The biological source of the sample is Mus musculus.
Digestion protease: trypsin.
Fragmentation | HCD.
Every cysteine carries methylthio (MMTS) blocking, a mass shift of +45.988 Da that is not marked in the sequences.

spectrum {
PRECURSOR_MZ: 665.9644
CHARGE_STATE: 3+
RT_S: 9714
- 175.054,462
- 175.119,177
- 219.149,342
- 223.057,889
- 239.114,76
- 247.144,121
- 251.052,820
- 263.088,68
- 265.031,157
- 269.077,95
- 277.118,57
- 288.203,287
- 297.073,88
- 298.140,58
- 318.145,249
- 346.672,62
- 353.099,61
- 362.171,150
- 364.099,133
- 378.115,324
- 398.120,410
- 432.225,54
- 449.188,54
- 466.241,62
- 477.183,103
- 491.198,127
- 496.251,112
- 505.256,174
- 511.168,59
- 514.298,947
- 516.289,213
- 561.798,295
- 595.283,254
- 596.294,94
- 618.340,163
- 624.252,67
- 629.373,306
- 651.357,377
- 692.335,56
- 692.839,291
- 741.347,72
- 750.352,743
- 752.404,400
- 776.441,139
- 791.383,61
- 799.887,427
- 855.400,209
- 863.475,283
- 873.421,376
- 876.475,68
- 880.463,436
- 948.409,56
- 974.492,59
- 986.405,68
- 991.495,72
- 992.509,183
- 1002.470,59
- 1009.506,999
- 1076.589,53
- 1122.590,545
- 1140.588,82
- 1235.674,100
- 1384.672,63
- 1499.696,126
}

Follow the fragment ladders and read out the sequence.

For precursor m/z 665.9644 and charge 3+: neutral mass 1994.871 Da.

y series from the C-terminal end, starting value H2O + H+ (19.018):
y1 175.119: +156.101 = R
y2 288.203: +113.084 = L/I
y4 514.298: +226.095 = a gap consistent with E + P
y5 651.357: +137.059 = H
y6 752.404: +101.047 = T
y7 880.463: +128.059 = Q
y8 1009.506: +129.043 = E
y9 1122.590: +113.084 = L/I
y10 1235.674: +113.084 = L/I
y11 1384.672: +148.998 = C(+45.99)
y12 1499.696: +115.024 = D
Step from the final y ion to the whole peptide (MH+): 496.18 = an unresolved gap

b ions, from the N-terminus, starting at a proton (1.007):
b2 251.052: +250.045 = a gap consistent with C(+45.99) + T
b3 398.120: +147.068 = F

Joining the ladders at b 398.120 and y 1499.696: 99.07 = V

These steps get as far as <gap 250.045>FVDCLLEQTH<gap 226.095>LR, leaving the gaps open. L is written for L/I.

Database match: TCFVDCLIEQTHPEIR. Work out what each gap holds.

250.045 Da is TC[Methylthio], whose residues add up to 250.045.
226.095 Da is PE, whose residues add up to 226.095.
Its calculated mass is 1994.872 Da, and the precursor gives 1994.871.

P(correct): 99%
Matched peaks:
| m/z | ion |
|---|---|
| 175.12 | y1 |
| 219.15 | internal-FV-CO |
| 223.06 | a2 |
| 239.11 | internal-TH |
| 247.14 | internal-FV |
| 251.05 | b2 |
| 263.09 | internal-CL |
| 265.03 | internal-DC |
| 269.08 | internal-CF-CO |
| 288.20 | y2 |
| 297.07 | internal-CF |
| 362.17 | internal-FVD |
| 364.10 | internal-VDC |
| 378.12 | internal-DCL |
| 398.12 | b3 |
| 432.23 | y7-NH3²⁺ |
| 477.18 | internal-VDCL |
| 491.20 | internal-DCLI |
| 496.25 | y8-H2O²⁺ |
| 505.26 | y8²⁺ |
| 511.17 | internal-CFVD |
| 514.30 | y4 |
| 561.80 | y9²⁺ |
| 618.34 | y10²⁺ |
| 651.36 | y5 |
| 692.84 | y11²⁺ |
| 741.35 | y12-H2O²⁺ |
| 750.35 | y12²⁺ |
| 752.40 | y6 |
| 799.89 | y13²⁺ |
| 873.42 | y14²⁺ |
| 880.46 | y7 |
| 991.50 | y8-H2O |
| 1009.51 | y8 |
| 1122.59 | y9 |
| 1235.67 | y10 |
| 1384.67 | y11 |
| 1499.70 | y12 |